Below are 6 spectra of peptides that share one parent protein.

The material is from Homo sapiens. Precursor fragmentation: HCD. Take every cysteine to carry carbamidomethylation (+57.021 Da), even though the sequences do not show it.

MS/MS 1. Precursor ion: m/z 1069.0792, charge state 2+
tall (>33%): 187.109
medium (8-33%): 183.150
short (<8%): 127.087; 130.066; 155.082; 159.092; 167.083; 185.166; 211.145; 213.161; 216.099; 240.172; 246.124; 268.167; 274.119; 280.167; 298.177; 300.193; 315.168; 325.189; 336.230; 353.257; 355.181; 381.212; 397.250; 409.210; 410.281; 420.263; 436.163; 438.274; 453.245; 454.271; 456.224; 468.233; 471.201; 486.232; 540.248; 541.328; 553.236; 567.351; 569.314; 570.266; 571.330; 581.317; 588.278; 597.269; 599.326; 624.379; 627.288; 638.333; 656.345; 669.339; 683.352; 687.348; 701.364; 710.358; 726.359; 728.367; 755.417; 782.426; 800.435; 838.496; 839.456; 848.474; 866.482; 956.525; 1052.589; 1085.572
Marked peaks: 187.109: y2 +PA, 397.250: y4 +PI, 454.271: y5 +G, 567.351: y6 +I, 624.379: y7 +G, 755.417: y8 +M, 1052.589: y11 +PSI, 213.161: b2 +IV, 300.193: b3 +S, 701.364: b6 +WSQ, 800.435: b7 +V, 956.525: b9 +GV, 1085.572: b10 +E, 683.352: b6-H2O, 782.426: b7-H2O, 839.456: b8-H2O, 185.166: a2, 127.087: GP-CO internal, 155.082: GP internal, 183.150: PI-CO internal, 211.145: PI internal, 216.099: SQ internal, 246.124: SW-CO internal, 268.167: IGP internal, 274.119: SW internal, 280.167: PSI-H2O internal, 298.177: PSI internal, 315.168: SQV internal, 325.189: GIGP internal, 599.326: PSIMGI internal, 159.092: imm. W
Putative peptide: IVSWSQVGVEPSIMGIGPIPA (99%)

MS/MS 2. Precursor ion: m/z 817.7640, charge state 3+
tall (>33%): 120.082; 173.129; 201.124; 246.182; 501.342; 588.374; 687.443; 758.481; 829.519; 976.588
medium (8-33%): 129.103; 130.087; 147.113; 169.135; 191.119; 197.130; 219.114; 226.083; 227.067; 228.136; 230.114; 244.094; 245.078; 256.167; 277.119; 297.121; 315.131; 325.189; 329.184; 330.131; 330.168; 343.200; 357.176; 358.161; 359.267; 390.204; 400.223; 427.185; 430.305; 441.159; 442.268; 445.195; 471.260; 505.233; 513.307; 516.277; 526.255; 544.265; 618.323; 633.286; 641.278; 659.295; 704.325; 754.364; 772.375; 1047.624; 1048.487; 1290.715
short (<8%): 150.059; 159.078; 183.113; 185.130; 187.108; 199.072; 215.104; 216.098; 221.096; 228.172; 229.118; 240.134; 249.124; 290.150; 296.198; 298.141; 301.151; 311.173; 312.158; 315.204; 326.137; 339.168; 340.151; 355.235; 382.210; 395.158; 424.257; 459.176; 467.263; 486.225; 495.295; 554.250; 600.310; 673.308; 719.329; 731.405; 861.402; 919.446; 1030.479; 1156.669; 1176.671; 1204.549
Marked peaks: 147.113: y1 +K, 246.182: y2 +V, 359.267: y3 +I, 430.305: y4 +A, 501.342: y5 +A, 588.374: y6 +S, 687.443: y7 +V, 758.481: y8 +A, 829.519: y9 +A, 976.588: y10 +F, 1047.624: y11 +A, 1176.671: y12 +E, 1290.715: y13 +N, 201.124: b2 +SL, 330.168: b3 +E, 445.195: b4 +D, 544.265: b5 +V, 659.295: b6 +D, 772.375: b7 +I, 919.446: b8 +F, 1048.487: b9 +E, 129.103: y1-H2O, 130.087: y1-NH3, 228.172: y2-H2O, 183.113: b2-H2O, 312.158: b3-H2O, 427.185: b4-H2O, 526.255: b5-H2O, 641.278: b6-H2O, 754.364: b7-H2O, 1030.479: b9-H2O, 173.129: a2, 159.078: SA internal, 185.130: AI internal, 187.108: VS internal, 191.119: AF-CO internal, 215.104: DV internal, 216.098: NE-CO internal, 219.114: AF internal, 226.083: NE-H2O internal, 227.067: ED-H2O internal, 228.136: IN internal, 229.118: DI internal, 230.114: SAA internal, 244.094: NE internal, 245.078: ED internal, 249.124: FE-CO internal, 256.167: AAI internal, 277.119: FE internal, 290.150: AFA internal, 297.121: NEA-H2O internal, 315.131: NEA internal, 329.184: AAVS internal, 330.131: DVD internal, 339.168: EIN-H2O internal, 340.151: LED-H2O internal, 343.200: SAAI internal, 355.235: AAIV internal, 357.176: EIN internal, 358.161: LED internal, 390.204: IFE internal, 459.176: EDVD internal, 486.225: EINE internal, 505.233: DIFE internal, 120.082: imm. F
Putative peptide: SLEDVDIFEINEAFAAVSAAIVK (99%)

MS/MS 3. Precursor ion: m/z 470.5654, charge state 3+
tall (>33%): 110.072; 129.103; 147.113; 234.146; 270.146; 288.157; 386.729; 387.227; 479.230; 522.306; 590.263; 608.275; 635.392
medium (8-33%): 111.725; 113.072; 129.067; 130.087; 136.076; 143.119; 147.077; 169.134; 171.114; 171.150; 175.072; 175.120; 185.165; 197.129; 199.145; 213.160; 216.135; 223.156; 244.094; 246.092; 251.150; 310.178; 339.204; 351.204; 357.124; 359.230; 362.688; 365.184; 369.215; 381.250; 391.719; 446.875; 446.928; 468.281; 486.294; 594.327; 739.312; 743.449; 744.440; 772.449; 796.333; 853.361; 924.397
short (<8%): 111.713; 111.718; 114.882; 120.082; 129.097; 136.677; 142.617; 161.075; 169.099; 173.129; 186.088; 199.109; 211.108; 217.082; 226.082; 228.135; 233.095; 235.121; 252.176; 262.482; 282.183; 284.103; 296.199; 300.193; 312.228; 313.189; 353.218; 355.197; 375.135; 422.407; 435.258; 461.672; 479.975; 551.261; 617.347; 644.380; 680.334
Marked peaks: 147.113: y1 +K, 234.146: y2 +S, 365.184: y3 +M, 479.230: y4 +N, 608.275: y5 +E, 739.312: y6 +M, 796.333: y7 +G, 853.361: y8 +G, 924.397: y9 +A, 175.072: b2 +SS, 288.157: b3 +I, 387.227: b4 +V, 486.294: b5 +V, 129.103: y1-H2O, 130.087: y1-NH3, 216.135: y2-H2O, 590.263: y5-H2O, 270.146: b3-H2O, 369.215: b4-H2O, 468.281: b5-H2O, 147.077: a2, 359.230: a4, 186.088: AGG internal, 228.135: VAG internal, 246.092: GGM internal, 282.183: SIV-H2O internal, 300.193: SIV internal, 312.228: IVV internal, 357.124: MEN-H2O internal, 375.135: MEN internal
Putative peptide: SSIVVAGGMENMSK (99%)

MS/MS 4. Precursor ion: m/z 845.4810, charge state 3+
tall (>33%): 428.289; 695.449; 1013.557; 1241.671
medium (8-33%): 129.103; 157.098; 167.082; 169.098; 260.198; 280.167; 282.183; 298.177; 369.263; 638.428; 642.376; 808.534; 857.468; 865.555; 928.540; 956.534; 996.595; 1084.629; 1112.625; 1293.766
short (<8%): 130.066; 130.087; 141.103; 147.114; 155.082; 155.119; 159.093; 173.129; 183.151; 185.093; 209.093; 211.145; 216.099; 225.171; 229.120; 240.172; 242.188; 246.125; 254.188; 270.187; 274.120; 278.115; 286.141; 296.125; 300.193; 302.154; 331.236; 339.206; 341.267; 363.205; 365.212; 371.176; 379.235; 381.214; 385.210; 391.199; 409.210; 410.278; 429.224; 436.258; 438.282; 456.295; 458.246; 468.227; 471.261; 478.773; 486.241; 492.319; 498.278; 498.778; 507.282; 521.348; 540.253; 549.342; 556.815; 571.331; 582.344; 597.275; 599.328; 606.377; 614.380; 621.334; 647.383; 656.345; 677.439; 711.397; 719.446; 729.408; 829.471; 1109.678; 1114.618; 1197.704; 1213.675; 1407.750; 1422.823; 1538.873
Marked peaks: 147.114: y1 +K, 260.198: y2 +I, 331.236: y3 +A, 428.289: y4 +P, 638.428: y6 +PI, 695.449: y7 +G, 808.534: y8 +I, 865.555: y9 +G, 996.595: y10 +M, 1109.678: y11 +I, 1293.766: y13 +PS, 647.383: y13^2, 369.263: b3 +RIV, 456.295: b4 +S, 642.376: b5 +W, 729.408: b6 +S, 857.468: b7 +Q, 956.534: b8 +V, 478.773: b8^2, 1013.557: b9 +G, 507.282: b9^2, 1112.625: b10 +V, 556.815: b10^2, 1241.671: b11 +E, 621.334: b11^2, 129.103: y1-H2O, 130.087: y1-NH3, 242.188: y2-H2O, 410.278: y4-H2O, 438.282: b4-H2O, 711.397: b6-H2O, 498.278: b9-H2O^2, 1407.750: b13-H2O, 341.267: a3, 614.380: a5, 829.471: a7, 928.540: a8, 1084.629: a10, 1213.675: a11, 141.103: PA-CO internal, 155.082: GP internal, 157.098: VG internal, 167.082: PS-H2O internal, 169.098: PA internal, 183.151: PI-CO internal, 185.093: PS internal, 211.145: PI internal, 216.099: SQ internal, 229.120: VE internal, 246.125: SW-CO internal, 274.120: SW internal, 280.167: PSI-H2O internal, 282.183: IPA internal, 286.141: GVE internal, 298.177: PSI internal, 300.193: IVS internal, 302.154: IMG internal, 379.235: PIPA internal, 385.210: VGVE internal, 486.241: PSIMG internal, 492.319: PIPAI internal, 599.328: PSIMGI internal, 159.093: imm. W, 498.778: b9-H2O^2 isotope
Putative peptide: RIVSWSQVGVEPSIMGIGPIPAIK (99%)

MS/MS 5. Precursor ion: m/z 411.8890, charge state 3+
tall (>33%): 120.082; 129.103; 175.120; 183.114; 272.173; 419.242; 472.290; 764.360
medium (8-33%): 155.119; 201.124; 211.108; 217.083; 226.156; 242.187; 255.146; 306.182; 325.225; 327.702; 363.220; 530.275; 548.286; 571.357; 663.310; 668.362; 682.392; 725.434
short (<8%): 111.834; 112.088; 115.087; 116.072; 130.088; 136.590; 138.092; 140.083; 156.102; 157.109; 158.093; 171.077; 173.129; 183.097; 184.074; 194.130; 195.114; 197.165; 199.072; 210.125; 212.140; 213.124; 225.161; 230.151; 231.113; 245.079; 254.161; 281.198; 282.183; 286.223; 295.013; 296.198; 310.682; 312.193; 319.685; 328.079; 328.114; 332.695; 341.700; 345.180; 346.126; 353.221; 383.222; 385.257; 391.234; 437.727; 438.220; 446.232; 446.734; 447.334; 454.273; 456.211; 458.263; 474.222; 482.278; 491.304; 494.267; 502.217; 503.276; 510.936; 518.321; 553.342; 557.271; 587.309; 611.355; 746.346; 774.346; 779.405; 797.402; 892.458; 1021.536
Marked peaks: 175.120: y1 +R, 272.173: y2 +P, 136.590: y2^2, 419.242: y3 +F, 210.125: y3^2, 548.286: y4 +E, 663.310: y5 +D, 764.360: y6 +T, 892.458: y7 +K, 446.734: y7^2, 530.275: b9^2, 157.109: y1-H2O, 158.093: y1-NH3, 254.161: y2-H2O, 255.146: y2-NH3, 746.346: y6-H2O, 437.727: y7-H2O^2, 438.220: y7-NH3^2, 553.342: b5-H2O, 668.362: b6-H2O, 797.402: b7-H2O, 199.072: TD-H2O internal, 212.140: KT-H2O internal, 217.083: TD internal, 230.151: KT internal, 245.079: DE internal, 328.114: TDE-H2O internal, 345.180: KTD internal, 346.126: TDE internal, 458.263: EVKT internal, 474.222: KTDE internal, 112.088: imm. R-NH3, 120.082: imm. F
Putative peptide: IEVKTDEFPR (99%)

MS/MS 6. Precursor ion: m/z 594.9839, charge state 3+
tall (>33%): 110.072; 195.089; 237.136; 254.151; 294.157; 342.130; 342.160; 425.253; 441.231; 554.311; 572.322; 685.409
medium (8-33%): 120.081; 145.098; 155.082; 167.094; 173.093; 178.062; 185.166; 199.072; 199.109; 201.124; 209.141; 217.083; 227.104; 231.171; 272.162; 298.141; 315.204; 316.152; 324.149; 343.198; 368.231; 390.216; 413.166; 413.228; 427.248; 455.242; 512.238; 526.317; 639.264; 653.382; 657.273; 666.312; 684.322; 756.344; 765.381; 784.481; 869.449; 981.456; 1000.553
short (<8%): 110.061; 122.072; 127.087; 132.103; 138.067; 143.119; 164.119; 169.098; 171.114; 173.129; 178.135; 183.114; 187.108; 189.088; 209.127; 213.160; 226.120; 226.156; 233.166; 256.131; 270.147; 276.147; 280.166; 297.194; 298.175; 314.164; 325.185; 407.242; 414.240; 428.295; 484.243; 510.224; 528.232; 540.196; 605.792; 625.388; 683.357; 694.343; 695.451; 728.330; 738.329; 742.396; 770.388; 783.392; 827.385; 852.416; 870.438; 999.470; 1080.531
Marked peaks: 132.103: y1 +L, 231.171: y2 +V, 368.231: y3 +H, 425.253: y4 +G, 572.322: y5 +F, 685.409: y6 +I, 784.481: y7 +V, 1000.553: y9 +SE, 173.093: b2 +AT, 272.162: b3 +V, 343.198: b4 +A, 684.322: b7 +PED, 783.392: b8 +V, 999.470: b10 +SE, 213.160: y2-H2O, 407.242: y4-H2O, 155.082: b2-H2O, 254.151: b3-H2O, 325.185: b4-H2O, 666.312: b7-H2O, 765.381: b8-H2O, 852.416: b9-H2O, 981.456: b10-H2O, 1080.531: b11-H2O, 145.098: a2, 315.204: a4, 294.157: GHV internal, 298.141: APE internal, 316.152: VSE internal, 342.130: PED internal, 342.160: FGH internal, 413.166: APED internal, 455.242: IFGH internal, 528.232: PEDVS internal, 657.273: PEDVSE internal, 110.072: imm. H, 120.081: imm. F
Putative peptide: ATVAPEDVSEVIFGHVL (99%)

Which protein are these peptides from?
Acetyl-CoA acetyltransferase, cytosolic (ACAT2, Q9BWD1).

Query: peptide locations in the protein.
ATVAPEDVSEVIFGHVL (45-61), SSIVVAGGMENMSK (111-124), IEVKTDEFPR (214-223), RIVSWSQVGVEPSIMGIGPIPAIK (279-302), IVSWSQVGVEPSIMGIGPIPA (280-300), SLEDVDIFEINEAFAAVSAAIVK (311-333).

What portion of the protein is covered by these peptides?
Of the 397 residues in the protein, the peptides cover 88, or 22%.